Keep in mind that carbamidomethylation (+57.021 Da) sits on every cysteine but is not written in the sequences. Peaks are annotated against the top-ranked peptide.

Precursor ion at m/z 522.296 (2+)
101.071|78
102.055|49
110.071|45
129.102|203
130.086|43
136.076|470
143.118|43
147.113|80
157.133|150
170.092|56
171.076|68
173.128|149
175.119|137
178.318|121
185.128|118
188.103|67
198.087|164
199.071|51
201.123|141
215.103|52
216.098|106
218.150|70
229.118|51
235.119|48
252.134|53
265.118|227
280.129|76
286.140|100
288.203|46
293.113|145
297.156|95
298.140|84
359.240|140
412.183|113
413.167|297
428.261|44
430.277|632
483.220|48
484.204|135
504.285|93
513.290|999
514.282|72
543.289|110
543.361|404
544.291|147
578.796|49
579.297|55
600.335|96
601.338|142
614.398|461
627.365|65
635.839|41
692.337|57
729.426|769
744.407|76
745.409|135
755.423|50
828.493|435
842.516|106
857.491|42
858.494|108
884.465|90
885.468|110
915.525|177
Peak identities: [(175.119, "y(1) +R"), (288.203, "y(2) +L"), (359.240, "y(3) +A"), (430.277, "y(4) +A"), (543.361, "y(5) +I"), (614.398, "y(6) +A"), (729.426, "y(7) +D"), (828.493, "y(8) +V"), (915.525, "y(9) +S"), (216.098, "b(2) +QS"), (198.087, "b(2)-H2O"), (199.071, "b(2)-NH3"), (297.156, "b(3)-H2O"), (298.140, "b(3)-NH3"), (412.183, "b(4)-H2O"), (413.167, "b(4)-NH3"), (483.220, "b(5)-H2O"), (484.204, "b(5)-NH3"), (101.071, "a(1)"), (188.103, "a(2)"), (513.290, "precursor-H2O++"), (157.133, "internal AI-CO"), (185.128, "internal AI"), (215.103, "internal VD"), (286.140, "internal VDA")]
Assignment: QSVDAIAALR
Match confidence: 0.99
Calculated monoisotopic mass: 1042.5771 Da
Share of listed intensity explained: 60%
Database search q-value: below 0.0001
Order not shown by the fragments: none

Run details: Sample details: organism: Homo sapiens; method: Orbitrap Fusion Lumos, trypsin digest, EThcD. The digestion used trypsin. Fragmentation mode: HCD.